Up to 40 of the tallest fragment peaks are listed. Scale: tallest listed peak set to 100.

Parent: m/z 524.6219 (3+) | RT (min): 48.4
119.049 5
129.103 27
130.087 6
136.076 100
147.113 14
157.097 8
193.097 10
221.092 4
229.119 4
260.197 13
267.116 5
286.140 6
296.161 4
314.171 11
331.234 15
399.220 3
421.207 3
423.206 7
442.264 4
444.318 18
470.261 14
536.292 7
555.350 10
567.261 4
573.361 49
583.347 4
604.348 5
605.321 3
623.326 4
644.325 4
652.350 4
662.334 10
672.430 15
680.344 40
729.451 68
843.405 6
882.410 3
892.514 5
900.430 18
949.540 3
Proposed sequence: KMYLSGYGVELAIK, secure, 99%
Theoretical neutral mass: 1570.8429 Da
Error: +0.6 ppm
Protein: UDP-glucose:glycoprotein glucosyltransferase 2 (UGGT2, Q9NYU1)
Species: Homo sapiens
Stretches of unproven order: K1-Y3
Fragment ions:
147.113  y1
260.197  y2
331.234  y3
444.318  y4
573.361  y5
672.430  y6
729.451  y7
892.514  y8
949.540  y9
423.206  b3
536.292  b4
623.326  b5
680.344  b6
843.405  b7
900.430  b8
129.103  y1-18
130.087  y1-17
555.350  y5-18
662.334  b6-18
652.350  a6
157.097  internal-GV
193.097  internal-GY-28
221.092  internal-GY
229.119  internal-VE
286.140  internal-GVE
296.161  internal-ELA-18
314.171  internal-ELA
421.207  internal-YLSG
136.076  immonium Y

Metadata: Taxon: Homo sapiens. Enzyme: trypsin. Spectra were acquired by HCD fragmentation.